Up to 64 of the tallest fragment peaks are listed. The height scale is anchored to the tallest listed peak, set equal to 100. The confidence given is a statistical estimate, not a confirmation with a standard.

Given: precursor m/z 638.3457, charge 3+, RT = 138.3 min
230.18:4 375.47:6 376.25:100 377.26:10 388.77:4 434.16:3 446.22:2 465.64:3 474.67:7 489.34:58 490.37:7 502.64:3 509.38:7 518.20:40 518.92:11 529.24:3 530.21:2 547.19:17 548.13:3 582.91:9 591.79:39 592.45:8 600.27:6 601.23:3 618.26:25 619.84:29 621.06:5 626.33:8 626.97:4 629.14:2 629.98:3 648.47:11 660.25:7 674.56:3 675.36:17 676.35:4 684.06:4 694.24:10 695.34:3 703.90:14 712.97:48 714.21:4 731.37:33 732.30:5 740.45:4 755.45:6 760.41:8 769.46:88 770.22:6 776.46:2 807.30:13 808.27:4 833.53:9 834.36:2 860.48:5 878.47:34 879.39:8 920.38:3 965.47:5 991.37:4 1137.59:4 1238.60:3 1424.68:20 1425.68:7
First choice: TQGFLALFSGDTGEIK[+229.1629] (99%)
Modified residues: a TMT 6/10/11-plex tag on K16
Precursor mass error: +0.4 ppm
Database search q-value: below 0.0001
Species: Homo sapiens
Measured neutral mass: 1912.015 Da
Peak assignments: 230.18 is b2, 376.25 is y1, 377.26 is y1 isotope, 388.77 is y5 2+, 434.16 is b4, 446.22 is y6 2+, 489.34 is y2, 490.37 is y2 isotope, 509.38 is y8-H2O 2+, 518.20 is y8 2+, 529.24 is b5-H2O, 547.19 is b5, 548.13 is b5 isotope, 582.91 is y9-H2O 2+, 591.79 is y9 2+, 618.26 is b6, 619.84 is b12 2+, 648.47 is y10 2+ or b13 2+, 675.36 is y4, 676.35 is y4 isotope, 684.06 is y11 2+, 703.90 is b14-H2O 2+, 712.97 is b14 2+, 731.37 is b7, 732.30 is b7 isotope, 740.45 is y12 2+, 760.41 is b15-H2O 2+, 769.46 is b15 2+, 776.46 is y5, 833.53 is y14-H2O 2+, 860.48 is b8-H2O, 878.47 is b8, 879.39 is b8 isotope, 965.47 is b9, 1137.59 is b11, 1238.60 is b12, 1424.68 is b14, 1425.68 is b14 isotope

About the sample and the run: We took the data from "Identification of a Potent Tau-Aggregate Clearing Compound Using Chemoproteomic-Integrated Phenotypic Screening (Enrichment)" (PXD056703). The sample was obtained from Homo sapiens. Recorded for this sample: strain: SH-SY5Y; material: cell lysate; extract: streptavidin enrichment of probe-labelled proteins. Peptides were produced with trypsin as the protease. Acquisition: CID on Orbitrap Fusion Lumos. Fragments were measured at unit resolution, so match them within 0.5 m/z.